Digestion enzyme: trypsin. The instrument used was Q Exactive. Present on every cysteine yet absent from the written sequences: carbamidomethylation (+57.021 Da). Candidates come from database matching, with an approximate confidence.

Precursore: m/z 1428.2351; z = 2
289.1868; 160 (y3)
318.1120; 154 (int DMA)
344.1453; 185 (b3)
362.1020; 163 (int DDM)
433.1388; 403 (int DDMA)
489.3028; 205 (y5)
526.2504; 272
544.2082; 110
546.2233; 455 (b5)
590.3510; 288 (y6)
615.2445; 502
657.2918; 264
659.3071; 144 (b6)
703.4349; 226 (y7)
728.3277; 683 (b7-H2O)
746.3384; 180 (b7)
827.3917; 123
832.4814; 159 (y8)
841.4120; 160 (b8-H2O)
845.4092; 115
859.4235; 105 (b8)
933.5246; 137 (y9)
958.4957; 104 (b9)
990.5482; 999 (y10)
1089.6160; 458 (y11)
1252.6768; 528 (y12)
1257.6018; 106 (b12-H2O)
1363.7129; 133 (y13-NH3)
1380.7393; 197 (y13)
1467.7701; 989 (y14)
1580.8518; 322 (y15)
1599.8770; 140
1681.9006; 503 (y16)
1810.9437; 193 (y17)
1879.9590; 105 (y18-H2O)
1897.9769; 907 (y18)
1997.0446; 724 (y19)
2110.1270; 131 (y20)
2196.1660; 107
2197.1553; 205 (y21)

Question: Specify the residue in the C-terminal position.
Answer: K, that is, lysine.

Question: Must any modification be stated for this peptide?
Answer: No.

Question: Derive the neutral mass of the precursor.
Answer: 2854.456 Da, i.e. (m/z − 1.00728) × 2.

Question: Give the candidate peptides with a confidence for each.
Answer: IDDMALSIVSETISQYVGTELTSLAAK - 99%

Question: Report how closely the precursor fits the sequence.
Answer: The error is +1.2 ppm, given a calculated m/z of 1428.2334.

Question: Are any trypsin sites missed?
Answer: Missed cleavages: none.

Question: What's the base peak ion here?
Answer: m/z 990.5482 is y10: the last 10 residues (GTELTSLAAK), charge 1+.

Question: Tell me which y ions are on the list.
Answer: y3, y5, y6, y7, y8, y9, y10, y11, y12, y13, y14, y15, y16, y17, y18, y19, y20 and y21.